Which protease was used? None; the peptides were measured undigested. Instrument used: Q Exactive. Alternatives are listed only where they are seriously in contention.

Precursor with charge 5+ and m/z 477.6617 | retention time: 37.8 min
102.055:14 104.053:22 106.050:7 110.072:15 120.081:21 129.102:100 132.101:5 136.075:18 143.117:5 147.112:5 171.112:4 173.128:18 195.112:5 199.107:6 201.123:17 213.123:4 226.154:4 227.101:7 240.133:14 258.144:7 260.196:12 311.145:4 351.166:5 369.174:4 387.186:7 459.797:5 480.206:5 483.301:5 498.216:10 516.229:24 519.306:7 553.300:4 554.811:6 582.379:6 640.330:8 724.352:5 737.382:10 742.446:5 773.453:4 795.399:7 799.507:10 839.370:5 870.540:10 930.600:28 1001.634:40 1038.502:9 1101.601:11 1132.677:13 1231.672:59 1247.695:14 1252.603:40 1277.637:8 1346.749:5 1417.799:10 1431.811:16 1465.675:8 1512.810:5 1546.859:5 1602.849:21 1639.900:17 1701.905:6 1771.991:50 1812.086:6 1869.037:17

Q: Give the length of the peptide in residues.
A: 21 residues.

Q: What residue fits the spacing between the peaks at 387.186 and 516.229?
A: Observed difference: 129.043. Matching residue: glutamate (E). Residue mass: 129.043.

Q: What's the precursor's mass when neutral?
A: (m/z − 1.00728) × 5 = 2383.272 Da.

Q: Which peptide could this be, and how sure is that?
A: KEEEPPEKAVDMASEKKVVKI, secure

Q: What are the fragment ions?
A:
E immonium: 102.055
M immonium: 104.053
y_1: 132.101
b_2-H2O: 240.133
b_2: 258.144
y_2: 260.196
b_3-H2O: 369.174
b_3: 387.186
b_4-H2O: 498.216
b_4: 516.229
internal PEKAVD: 640.330
y_14(2+): 773.453
b_7: 839.370
y_8: 930.600
y_9: 1001.634
b_9: 1038.502
y_10: 1132.677
y_11: 1247.695
b_11: 1252.603
y_12: 1346.749
y_13: 1417.799
y_16: 1771.991
y_17: 1869.037